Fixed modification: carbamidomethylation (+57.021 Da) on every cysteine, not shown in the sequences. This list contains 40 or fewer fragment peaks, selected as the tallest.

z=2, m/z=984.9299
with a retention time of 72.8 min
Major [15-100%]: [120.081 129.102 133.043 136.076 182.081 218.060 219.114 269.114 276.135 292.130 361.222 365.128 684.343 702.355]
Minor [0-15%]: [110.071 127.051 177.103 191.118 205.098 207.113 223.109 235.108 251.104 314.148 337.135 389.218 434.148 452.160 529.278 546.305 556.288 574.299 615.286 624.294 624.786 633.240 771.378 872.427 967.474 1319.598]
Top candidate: FAGLGGAGASTSGSSGACGFSY 90%
Mods: only the fixed ones; Calculated monoisotopic mass: 1967.8320 Da; Intensity explained: 80%; Bond coverage: 8 of 21; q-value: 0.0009; Protein: Melanoma-associated antigen D2 (MAGED2, Q9UNF1); Measured neutral mass: 1967.845 Da
Ion assignments: F immonium at 120.08; C(cam) immonium at 133.04; Y immonium at 136.08; internal GF-CO at 177.10; y1 at 182.08; a2 at 191.12; internal GF at 205.10; internal FS-CO at 207.11; internal CG at 218.06; b2 at 219.11; internal FS at 235.11; y2-H2O at 251.10; y2 at 269.11; b3 at 276.14; internal GFS at 292.13; a4 at 361.22; internal CGF at 365.13; b4 at 389.22; internal CGFS at 452.16; a7 at 546.31; b7-H2O at 556.29; b7 at 574.30; y5 at 633.24; b9-H2O at 684.34; b9 at 702.36; b10-H2O at 771.38; b11-H2O at 872.43

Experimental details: The origin of the sample is Homo sapiens. Cell pellets lysed in CHAPS buffer; HLA-I complexes immunoprecipitated with W6/32 on magnetic protein A beads; acid elution, C18 cleanup, stepwise acetonitrile fractions pooled into three pools; nanoLC C18 90-min gradient, Orbitrap Exploris 480 DDA, HCD. The sample: strain: BT245; material: cells; genotype: H3K27M knockout (mutant H3F3A allele disrupted); health: diffuse midline glioma, H3K27-altered; treatment: untreated; medium: tumour stem medium; extract: HLA class I immunoprecipitation (W6/32). Protease treatment was omitted before the peptides were measured. The mass spectrometer used was Orbitrap Exploris 480, with HCD as the fragmentation method.